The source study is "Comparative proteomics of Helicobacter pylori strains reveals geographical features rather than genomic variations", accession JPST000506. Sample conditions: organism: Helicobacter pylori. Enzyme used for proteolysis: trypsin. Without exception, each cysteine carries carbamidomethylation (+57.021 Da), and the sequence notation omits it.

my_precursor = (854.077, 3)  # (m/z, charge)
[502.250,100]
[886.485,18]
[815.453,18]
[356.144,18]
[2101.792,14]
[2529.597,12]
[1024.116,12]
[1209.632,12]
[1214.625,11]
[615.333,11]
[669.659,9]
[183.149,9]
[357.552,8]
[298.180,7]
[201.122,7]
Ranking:
#1 SATESIAQTLGCEYYASLLPEEK (60%)
#2 something unlisted (40%)
Annotation: 201.122 is SI internal, 356.144 is PEE internal, 502.250 is y4, 615.333 is y5, 815.453 is y7, 886.485 is y8